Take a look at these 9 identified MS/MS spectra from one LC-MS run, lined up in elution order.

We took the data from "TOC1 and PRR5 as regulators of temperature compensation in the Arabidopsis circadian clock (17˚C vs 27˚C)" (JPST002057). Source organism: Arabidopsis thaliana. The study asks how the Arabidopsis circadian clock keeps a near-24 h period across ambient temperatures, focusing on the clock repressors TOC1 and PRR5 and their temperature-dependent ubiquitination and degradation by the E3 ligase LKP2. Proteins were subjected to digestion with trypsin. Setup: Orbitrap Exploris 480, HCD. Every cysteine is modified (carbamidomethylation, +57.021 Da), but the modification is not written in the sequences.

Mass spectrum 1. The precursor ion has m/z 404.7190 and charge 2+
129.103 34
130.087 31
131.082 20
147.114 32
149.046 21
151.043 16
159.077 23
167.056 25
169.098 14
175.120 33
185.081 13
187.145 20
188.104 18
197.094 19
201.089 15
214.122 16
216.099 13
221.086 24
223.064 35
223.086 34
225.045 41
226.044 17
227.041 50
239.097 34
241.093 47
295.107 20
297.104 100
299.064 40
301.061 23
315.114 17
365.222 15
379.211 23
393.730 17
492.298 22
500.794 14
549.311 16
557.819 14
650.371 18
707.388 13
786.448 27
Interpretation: TGSAIGFR
Chance of being right: 0.90
Taxon: Arabidopsis thaliana
Matched peaks: 131.08 = a2, 159.08 = b2, 175.12 = y1, 379.21 = y3, 492.30 = y4, 650.37 = y6, 707.39 = y7

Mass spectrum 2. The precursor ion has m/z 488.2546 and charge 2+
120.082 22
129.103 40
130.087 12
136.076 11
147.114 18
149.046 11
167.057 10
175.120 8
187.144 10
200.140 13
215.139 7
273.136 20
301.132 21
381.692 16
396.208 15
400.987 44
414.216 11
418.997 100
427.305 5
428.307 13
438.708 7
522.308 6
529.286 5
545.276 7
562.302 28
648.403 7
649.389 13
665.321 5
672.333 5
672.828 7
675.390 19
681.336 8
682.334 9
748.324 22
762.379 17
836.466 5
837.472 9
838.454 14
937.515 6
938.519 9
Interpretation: HYLPNGFK
Chance of being right: 0.99
Matched peaks: 120.08 = immonium F, 129.10 = y1-18, 130.09 = y1-17, 136.08 = immonium Y, 147.11 = y1, 273.14 = a2, 301.13 = b2, 396.21 = b3-18, 414.22 = b3, 545.28 = y5-17, 562.30 = y5, 675.39 = y6, 682.33 = b6, 838.45 = y7

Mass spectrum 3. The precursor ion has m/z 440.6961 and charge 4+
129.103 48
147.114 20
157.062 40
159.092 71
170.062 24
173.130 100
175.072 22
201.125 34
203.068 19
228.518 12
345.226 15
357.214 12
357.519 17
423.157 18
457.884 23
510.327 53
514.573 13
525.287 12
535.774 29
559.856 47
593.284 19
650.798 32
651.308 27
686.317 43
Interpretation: SDWADDERDTSHGLR
Chance of being right: 0.90
Matched peaks: 159.09 = immonium W, 175.07 = a2, 203.07 = b2, 345.23 = y3, 357.52 = y9^3+, 457.88 = y12^3+, 535.77 = y9^2+, 593.28 = y10^2+, 650.80 = y11^2+, 686.32 = y12^2+

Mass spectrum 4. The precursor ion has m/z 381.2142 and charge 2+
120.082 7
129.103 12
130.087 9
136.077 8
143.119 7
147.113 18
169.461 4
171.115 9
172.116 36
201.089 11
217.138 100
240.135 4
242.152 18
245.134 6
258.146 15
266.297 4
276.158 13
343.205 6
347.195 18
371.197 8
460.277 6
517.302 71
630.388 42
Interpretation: MLGLAEK
Chance of being right: 0.99
Matched peaks: 129.10 = y1-18, 130.09 = y1-17, 143.12 = int LG-28, 147.11 = y1, 171.12 = int LG, 201.09 = int AE, 217.14 = a2, 242.15 = int GLA, 245.13 = b2, 258.15 = y2-18, 276.16 = y2, 347.20 = y3, 371.20 = int GLAE, 460.28 = y4, 517.30 = y5, 630.39 = y6

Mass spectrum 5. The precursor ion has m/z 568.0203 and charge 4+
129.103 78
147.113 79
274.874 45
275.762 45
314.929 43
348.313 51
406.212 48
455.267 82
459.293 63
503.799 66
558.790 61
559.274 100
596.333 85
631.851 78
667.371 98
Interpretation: SSDSIDDSEAAANPHVDVPSKK
Chance of being right: 0.90
Matched peaks: 129.10 = y1-18, 147.11 = y1, 455.27 = y8^2+, 459.29 = y4, 503.80 = y9^2+, 596.33 = y11^2+, 631.85 = y12^2+, 667.37 = y13^2+

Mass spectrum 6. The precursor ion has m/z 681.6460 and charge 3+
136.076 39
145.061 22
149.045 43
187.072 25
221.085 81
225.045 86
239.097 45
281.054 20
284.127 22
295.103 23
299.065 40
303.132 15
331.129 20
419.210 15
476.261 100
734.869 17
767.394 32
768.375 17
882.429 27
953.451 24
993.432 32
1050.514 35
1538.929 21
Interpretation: SGGEYGDKAGAPADYQPGFR
Chance of being right: 0.90
Taxon: Arabidopsis thaliana
Matched peaks: 136.08 = immonium Y, 145.06 = b2, 284.13 = int PAD, 303.13 = a4, 331.13 = b4, 476.26 = y4, 767.39 = y6, 882.43 = y7, 953.45 = y8, 993.43 = b11, 1050.51 = y9

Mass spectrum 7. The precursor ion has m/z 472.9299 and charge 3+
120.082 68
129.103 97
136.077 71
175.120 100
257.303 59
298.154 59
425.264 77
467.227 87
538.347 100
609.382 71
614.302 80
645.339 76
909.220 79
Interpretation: NTGKPFYAILHR
Chance of being right: 0.90
Matched peaks: 120.08 = immonium F, 136.08 = immonium Y, 175.12 = y1, 425.26 = y3, 538.35 = y4, 609.38 = y5, 645.34 = b6

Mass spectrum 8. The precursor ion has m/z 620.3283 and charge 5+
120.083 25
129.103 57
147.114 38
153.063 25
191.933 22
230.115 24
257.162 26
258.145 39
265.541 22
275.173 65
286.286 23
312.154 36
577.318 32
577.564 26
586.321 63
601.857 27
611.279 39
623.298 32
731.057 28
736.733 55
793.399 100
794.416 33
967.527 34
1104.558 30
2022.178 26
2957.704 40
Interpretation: TQQHQLGPPGFTNVHAVSSAVQVKPVDQK
Chance of being right: 0.90
Matched peaks: 120.08 = immonium F, 129.10 = y1-18, 147.11 = y1, 230.12 = b2, 257.16 = y2-18, 258.15 = y2-17, 275.17 = y2, 312.15 = b5^2+, 586.32 = y5, 623.30 = b5, 736.73 = y21^3+, 793.40 = b7

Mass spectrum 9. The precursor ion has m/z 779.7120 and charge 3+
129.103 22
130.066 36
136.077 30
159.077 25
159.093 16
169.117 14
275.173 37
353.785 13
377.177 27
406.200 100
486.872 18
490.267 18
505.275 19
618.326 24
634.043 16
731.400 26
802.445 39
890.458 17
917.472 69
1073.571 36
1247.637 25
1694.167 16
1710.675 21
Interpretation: SAATSSNGVDSLSSGVDALQISDR
Chance of being right: 0.90
Taxon: Arabidopsis thaliana
Matched peaks: 159.08 = b2, 377.18 = y3, 490.27 = y4, 618.33 = y5, 731.40 = y6, 802.45 = y7, 917.47 = y8, 1073.57 = y10, 1247.64 = y12